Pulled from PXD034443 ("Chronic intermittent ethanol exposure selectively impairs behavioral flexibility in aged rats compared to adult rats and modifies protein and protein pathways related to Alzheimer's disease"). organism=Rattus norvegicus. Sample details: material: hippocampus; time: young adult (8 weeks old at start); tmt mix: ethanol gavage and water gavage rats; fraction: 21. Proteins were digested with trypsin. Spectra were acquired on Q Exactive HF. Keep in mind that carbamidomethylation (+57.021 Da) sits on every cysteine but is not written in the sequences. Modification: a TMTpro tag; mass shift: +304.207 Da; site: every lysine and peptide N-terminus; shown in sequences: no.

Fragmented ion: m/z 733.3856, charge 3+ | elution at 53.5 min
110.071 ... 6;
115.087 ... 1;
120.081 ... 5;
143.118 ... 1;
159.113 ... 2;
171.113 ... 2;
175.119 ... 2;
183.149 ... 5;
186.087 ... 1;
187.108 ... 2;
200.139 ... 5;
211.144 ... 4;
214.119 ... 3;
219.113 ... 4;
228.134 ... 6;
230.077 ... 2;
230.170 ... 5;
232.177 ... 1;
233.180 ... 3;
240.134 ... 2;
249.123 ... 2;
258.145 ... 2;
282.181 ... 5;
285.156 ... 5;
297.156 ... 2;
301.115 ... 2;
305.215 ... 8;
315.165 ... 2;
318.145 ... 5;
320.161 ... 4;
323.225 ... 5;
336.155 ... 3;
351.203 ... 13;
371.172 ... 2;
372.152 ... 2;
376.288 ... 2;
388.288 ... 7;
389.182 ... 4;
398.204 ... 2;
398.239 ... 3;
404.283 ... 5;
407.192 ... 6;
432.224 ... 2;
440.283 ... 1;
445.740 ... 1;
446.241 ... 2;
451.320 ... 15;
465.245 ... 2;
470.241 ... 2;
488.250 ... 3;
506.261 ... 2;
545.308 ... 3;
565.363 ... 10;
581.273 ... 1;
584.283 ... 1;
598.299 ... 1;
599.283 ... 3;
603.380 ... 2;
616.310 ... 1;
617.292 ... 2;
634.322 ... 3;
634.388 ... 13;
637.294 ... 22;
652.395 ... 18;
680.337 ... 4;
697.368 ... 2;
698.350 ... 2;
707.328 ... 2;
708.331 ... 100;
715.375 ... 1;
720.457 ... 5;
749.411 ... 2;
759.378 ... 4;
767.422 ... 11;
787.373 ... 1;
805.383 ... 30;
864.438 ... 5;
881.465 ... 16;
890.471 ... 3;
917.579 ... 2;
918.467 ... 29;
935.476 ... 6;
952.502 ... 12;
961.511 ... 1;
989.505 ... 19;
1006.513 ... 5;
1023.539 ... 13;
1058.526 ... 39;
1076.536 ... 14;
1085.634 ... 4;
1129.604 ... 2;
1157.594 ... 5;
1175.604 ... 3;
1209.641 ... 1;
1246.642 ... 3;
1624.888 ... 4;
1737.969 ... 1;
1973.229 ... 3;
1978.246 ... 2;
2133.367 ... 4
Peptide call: CGDAPLASVAANDSNK
Posterior probability: 0.99
Modifications: only the fixed ones
Calculated mass: 2197.1294 Da
Precursor error: +2.5 ppm
Explained intensity: 71%
Bonds covered: 14 of 15
Source protein: RCG19966 (Tspyl4, F7EPM0)
Position in protein: 92-107
Protein's organism: Rattus norvegicus
Measured neutral mass: 2197.135 Da
Order not fixed by the main ion series: G2-D3
Matched peaks:
int(VA-CO)	143.118
int(SV-CO)	159.113
int(VA)	171.113
int(PL-CO)	183.149
int(AN)	186.087
int(SV)	187.108
int(PL)	211.144
int(ND)	230.077
int(ASV-H2O)	240.134
int(ASV)	258.145
int(APL)	282.181
int(AND)	301.115
intact tag	305.215
int(AAND)	372.152
y1	451.320
b1	465.245
y2	565.363
y3-H2O	634.388
b3	637.294
y3	652.395
a4	680.337
b4	708.331
y4-H2O	749.411
y4	767.422
b5-H2O	787.373
b5	805.383
y5-NH3	864.438
y5	881.465
a6	890.471
b6	918.467
y6-NH3	935.476
y6	952.502
a7	961.511
b7	989.505
y7-NH3	1006.513
y7	1023.539
b8-H2O	1058.526
b8	1076.536
b9-H2O	1157.594
b9	1175.604
y9	1209.641
b10	1246.642